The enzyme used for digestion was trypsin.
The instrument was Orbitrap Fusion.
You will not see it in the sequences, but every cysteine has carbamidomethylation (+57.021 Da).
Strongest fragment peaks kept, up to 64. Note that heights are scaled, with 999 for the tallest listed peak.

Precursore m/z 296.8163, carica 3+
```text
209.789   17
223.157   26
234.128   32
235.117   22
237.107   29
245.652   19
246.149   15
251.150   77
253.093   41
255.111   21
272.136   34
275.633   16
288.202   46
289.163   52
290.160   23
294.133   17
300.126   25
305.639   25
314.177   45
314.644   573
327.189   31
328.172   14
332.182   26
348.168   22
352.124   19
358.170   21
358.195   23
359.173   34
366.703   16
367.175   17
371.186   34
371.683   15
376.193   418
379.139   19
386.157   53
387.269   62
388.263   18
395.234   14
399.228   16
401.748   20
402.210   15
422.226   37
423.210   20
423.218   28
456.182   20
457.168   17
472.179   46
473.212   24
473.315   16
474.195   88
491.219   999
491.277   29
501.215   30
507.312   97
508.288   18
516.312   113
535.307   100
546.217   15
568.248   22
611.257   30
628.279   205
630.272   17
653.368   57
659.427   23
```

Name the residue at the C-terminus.
R = arginine.

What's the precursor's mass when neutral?
887.427 Da, the result of (m/z minus 1.00728) times 3.

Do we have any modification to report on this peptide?
None.

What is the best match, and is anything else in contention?
FLHDSNR, 0.99

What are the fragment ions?
y2 +NR 289.163
y3 +S 376.193
y4 +D 491.219
y5 +H 628.279
y5(2+) 314.644
y6(2+) +L 371.186
y2-NH3 272.136
y4-H2O 473.212
y4-NH3 474.195
y4-H2O(2+) 237.107
y5-NH3 611.257
y5-H2O(2+) 305.639
internal-LH-CO 223.157
internal-LH 251.150
internal-HD 253.093
Another precursor seems to contribute: RHQLHEVIR [z=4] - y2 288.202, y3 387.269, b3 422.226, y4 516.312, b4 535.307, y5 653.368